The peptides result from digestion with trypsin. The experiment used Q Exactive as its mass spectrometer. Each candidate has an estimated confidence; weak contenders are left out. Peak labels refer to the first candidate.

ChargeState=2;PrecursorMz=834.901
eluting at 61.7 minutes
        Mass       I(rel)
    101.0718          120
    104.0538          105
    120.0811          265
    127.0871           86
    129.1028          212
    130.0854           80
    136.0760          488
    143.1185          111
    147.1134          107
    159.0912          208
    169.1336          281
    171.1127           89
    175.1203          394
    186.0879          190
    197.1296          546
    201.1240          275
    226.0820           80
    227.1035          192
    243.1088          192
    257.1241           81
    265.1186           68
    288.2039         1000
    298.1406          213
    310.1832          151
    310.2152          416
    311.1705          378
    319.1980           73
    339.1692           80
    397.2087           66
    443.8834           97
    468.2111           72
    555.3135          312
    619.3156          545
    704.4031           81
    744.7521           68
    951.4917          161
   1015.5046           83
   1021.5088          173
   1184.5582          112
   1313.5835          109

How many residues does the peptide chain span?
Number of residues: 15.

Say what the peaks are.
[(175.1203, "y1"), (288.2039, "y2"), (704.4031, "y6"), (1021.5088, "y9"), (1184.5582, "y10"), (1313.5835, "y11"), (186.0879, "b2"), (243.1088, "b3"), (226.0820, "b3-17"), (339.1692, "b4-17"), (468.2111, "b5-17"), (101.0718, "a1"), (104.0538, "M immonium"), (136.0760, "Y immonium")]

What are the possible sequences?
QGGLEYADMLSTDLR - 98%

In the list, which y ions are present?
y1, y2, y6, y9, y10 and y11.

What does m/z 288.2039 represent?
The identity of the m/z 288.2039 peak is y2: the last 2 residues (LR), charge 1+.

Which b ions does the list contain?
b2 and b3.

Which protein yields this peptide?
Tetratricopeptide repeat protein (HMPREF9195_01584, A0AA87NQ19, Treponema medium), residues 735 to 749 (other genes whose proteins hold it: 1).